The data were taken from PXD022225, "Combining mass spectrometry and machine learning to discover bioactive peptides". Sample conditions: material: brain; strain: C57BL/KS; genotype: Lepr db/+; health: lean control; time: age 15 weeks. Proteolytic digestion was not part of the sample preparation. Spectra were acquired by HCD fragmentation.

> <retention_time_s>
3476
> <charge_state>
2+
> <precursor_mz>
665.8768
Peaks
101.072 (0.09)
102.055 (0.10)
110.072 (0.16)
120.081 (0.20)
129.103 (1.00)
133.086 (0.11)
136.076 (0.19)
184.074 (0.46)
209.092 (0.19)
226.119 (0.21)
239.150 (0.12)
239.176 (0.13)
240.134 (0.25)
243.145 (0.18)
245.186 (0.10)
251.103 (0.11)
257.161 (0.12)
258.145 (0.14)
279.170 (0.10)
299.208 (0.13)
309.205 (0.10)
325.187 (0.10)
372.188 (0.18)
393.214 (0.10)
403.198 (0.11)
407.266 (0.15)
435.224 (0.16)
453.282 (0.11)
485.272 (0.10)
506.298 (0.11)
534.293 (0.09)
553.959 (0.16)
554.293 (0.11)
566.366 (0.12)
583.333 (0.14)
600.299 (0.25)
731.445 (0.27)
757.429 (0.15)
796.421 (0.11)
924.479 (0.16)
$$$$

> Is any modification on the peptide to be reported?
None.

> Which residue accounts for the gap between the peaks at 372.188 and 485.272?
Observed 113.084, residue mass 113.084, matched to leucine or isoleucine (L/I).

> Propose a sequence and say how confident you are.
NKELDPVQKLF, probability 0.98

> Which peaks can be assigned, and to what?
279.170 = y2 | 407.266 = y3 | 731.445 = y6 | 243.145 = b2 | 372.188 = b3 | 485.272 = b4 | 600.299 = b5 | 796.421 = b7 | 924.479 = b8 | 583.333 = b10²⁺ | 226.119 = b2-NH3 | 325.187 = internal-PVQ | 453.282 = internal-PVQK | 566.366 = internal-PVQKL | 101.072 = immonium Q | 102.055 = immonium E | 120.081 = immonium F

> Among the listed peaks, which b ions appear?
b2, b3, b4, b5, b7, b8 and b10.

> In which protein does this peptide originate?
ATP synthase peripheral stalk subunit F6, mitochondrial (Atp5pf, P97450), residues 33 to 43 (shared; other genes: 1).

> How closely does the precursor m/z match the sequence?
m/z (calc) = 665.8719; error = +7.4 ppm.

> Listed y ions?
y2, y3 and y6.